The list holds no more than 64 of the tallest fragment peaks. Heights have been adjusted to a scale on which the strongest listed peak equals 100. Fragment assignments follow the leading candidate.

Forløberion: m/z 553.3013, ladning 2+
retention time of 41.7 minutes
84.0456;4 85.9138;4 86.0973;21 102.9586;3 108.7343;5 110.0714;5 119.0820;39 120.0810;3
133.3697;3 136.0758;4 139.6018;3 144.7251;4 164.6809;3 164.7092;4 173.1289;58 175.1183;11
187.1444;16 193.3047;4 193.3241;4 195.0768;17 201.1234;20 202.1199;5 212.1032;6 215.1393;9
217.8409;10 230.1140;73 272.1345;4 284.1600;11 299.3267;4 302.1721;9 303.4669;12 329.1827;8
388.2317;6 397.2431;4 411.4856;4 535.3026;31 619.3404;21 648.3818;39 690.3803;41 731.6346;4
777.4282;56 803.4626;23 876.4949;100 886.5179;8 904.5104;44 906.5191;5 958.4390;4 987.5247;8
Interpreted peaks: E-H2O immonium (84.0456), L/I immonium (86.0973), F immonium (120.0810), y1 (175.1183), a2 (202.1199), b2-H2O (212.1032), b2 (230.1140), y2-NH3 (272.1345), b3 (329.1827), y3 (388.2317), y4 (535.3026), y5 (648.3818), y6 (777.4282), y7 (876.4949), y8-NH3 (987.5247)
What it could be:
  TQVEIFVNR	90%
Modified residues: none | Mass error: -4.3 ppm | Bonds covered: 6 of 8 | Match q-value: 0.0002 | Precursor neutral mass: 1104.588 Da | Residues the ladder does not order: T1-Q2, V7-N8

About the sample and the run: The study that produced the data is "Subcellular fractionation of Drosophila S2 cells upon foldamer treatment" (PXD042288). Taxonomy: Drosophila melanogaster. The sample: material: cultured cells; medium: Schneider's Drosophila medium; time: 48 h. The peptides result from digestion with trypsin. Fragment spectra were generated by HCD and measured on Q Exactive HF.